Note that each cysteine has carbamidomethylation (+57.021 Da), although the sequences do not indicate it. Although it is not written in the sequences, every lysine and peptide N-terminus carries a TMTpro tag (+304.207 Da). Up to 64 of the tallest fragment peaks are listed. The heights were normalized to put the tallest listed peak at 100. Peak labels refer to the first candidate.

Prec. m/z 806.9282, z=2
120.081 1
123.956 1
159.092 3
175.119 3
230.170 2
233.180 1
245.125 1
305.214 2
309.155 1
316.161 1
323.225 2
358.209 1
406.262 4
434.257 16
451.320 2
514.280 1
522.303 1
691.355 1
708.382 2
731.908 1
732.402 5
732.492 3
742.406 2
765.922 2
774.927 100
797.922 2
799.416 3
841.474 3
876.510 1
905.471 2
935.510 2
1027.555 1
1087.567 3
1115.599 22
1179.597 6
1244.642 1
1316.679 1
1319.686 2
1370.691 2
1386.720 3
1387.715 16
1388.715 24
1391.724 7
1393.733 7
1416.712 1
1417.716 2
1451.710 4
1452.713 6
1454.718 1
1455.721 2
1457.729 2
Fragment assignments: 120.081 = imm(F) | 159.092 = imm(W) | 175.119 = y1 | 245.125 = y2-NH3 | 305.214 = whole tag | 358.209 = y3-NH3 | 406.262 = a1 | 434.257 = b1 | 522.303 = y4 | 691.355 = y5-NH3 | 708.382 = y5 | 742.406 = b4-CH4SO | 774.927 = parent-CH4SO(2+) | 797.922 = parent-H2O(2+) | 841.474 = b5-CH4SO | 905.471 = b5 | 935.510 = y7 | 1027.555 = b6-CH4SO | 1115.599 = y9-CH4SO | 1179.597 = y9
Best candidate: EPM(ox)QVWFLSR
Probability correct: 0.99
PTMs: oxidation on M3 | Calculated monoisotopic mass: 1611.8404 Da | Precursor error: +0.9 ppm | Backbone bonds with an ion: 5 of 9 | Protein's organism: Mus musculus | Observed mass: 1611.842 Da | Residues whose order the peaks leave open: P2-M3, Q4-V5, F7-S9

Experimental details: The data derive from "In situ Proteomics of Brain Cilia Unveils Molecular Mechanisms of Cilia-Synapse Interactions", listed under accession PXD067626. The specimen is from Mus musculus. Enzyme: trypsin. Precursors were fragmented using HCD.